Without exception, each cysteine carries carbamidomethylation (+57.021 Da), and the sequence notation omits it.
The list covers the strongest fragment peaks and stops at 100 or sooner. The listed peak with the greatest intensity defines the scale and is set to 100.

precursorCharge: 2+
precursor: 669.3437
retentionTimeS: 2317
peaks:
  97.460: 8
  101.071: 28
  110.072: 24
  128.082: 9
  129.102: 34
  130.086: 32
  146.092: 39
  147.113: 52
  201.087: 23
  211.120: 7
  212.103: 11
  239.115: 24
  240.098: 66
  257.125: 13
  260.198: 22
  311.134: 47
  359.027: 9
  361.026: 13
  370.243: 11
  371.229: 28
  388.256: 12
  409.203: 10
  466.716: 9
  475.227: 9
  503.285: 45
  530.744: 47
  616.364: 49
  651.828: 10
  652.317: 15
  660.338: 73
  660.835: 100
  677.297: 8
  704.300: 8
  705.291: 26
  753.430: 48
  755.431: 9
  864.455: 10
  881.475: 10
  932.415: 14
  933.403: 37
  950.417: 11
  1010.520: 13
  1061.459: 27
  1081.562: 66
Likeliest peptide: QQAEQHLDQLK
Reliability: almost certain
Elemental formula: C56H92N18O20
Bonds covered: 9 of 10
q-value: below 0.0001
From protein: Importin N-terminal domain-containing protein (CHLRE_01g034000v5, A0A2K3E702)
Position in protein: 23-33
Precursor neutral mass: 1336.673 Da
Peaks accounted for:
147.113,y(1)
260.198,y(2)
388.256,y(3)
503.285,y(4)
616.364,y(5)
753.430,y(6)
881.475,y(7)
1010.520,y(8)
1081.562,y(9)
257.125,b(2)
950.417,b(8)
129.102,y(1)-18
130.086,y(1)-17
370.243,y(3)-18
371.229,y(3)-17
864.455,y(7)-17
239.115,b(2)-18
240.098,b(2)-17
311.134,b(3)-17
704.300,b(6)-18
705.291,b(6)-17
409.203,b(7)-18^2+
932.415,b(8)-18
933.403,b(8)-17
466.716,b(8)-18^2+
1061.459,b(9)-17
530.744,b(9)-18^2+
101.071,a(1)
660.338,precursor-18^2+
660.835,precursor-17^2+
201.087,int AE
110.072,immonium H

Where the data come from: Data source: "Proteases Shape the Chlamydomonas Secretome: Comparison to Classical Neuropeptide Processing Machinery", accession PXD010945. Organism(s): Chlamydomonas reinhardtii. Experimental condition: material: soluble secretome of mating gametes; extract: SDS-PAGE gel slice, tryptic digest. The protein sample was treated with trypsin for digestion. MS used: Orbitrap Fusion.